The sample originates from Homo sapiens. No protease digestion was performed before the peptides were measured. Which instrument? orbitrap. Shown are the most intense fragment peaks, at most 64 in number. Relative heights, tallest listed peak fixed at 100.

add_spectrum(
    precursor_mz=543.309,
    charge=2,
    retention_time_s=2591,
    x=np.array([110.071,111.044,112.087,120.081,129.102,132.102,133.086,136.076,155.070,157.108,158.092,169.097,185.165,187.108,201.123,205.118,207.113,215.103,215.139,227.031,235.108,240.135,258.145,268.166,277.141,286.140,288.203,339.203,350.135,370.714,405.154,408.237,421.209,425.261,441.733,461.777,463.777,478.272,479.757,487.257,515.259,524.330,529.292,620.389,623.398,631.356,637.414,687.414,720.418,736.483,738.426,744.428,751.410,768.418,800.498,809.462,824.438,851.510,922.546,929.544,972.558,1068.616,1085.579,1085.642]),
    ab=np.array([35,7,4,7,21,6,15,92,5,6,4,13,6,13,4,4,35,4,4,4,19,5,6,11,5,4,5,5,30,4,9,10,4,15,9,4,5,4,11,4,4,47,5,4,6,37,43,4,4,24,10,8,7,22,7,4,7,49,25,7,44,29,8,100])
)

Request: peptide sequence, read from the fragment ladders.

The neutral mass calculated from the precursor m/z 543.309 and charge 2+ is 1084.603 Da.

y ladder, read from the C-terminal end, beginning with water plus a proton (19.018):
y1 132.102: +113.084 = L/I
y2 288.203: +156.101 = R
y3 425.261: +137.058 = H
y4 524.330: +99.069 = V
y5 637.414: +113.084 = L/I
y6 736.483: +99.069 = V
y7 851.510: +115.027 = D
y8 922.546: +71.036 = A
MH+ - last y ion: 163.06 = Y

b ions: N-terminus first, starting mass one proton (1.007):
b2 235.108: +234.101 = a gap that may be A + Y, or F + S, or H + P (this step gives no order)
b3 350.135: +115.027 = D

The peptide in the match is YADVIVHRL, at 1084.603 Da by calculation. The ladders do not distinguish L from I.

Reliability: near certain
Fragment matches:
- y1+, 132.102
- y2+, 288.203
- y3+, 425.261
- y4+, 524.330
- y5+, 637.414
- y6+, 736.483
- y7+, 851.510
- y8+, 922.546
- y8++, 461.777
- b2+, 235.108
- b3+, 350.135
- y3-NH3+, 408.237
- y5-NH3+, 620.389
- a2+, 207.113
- int DV-CO, 187.108
- int DV, 215.103
- int ADV, 286.140
- immonium H, 110.071
- immonium R-NH3, 112.087
- immonium Y, 136.076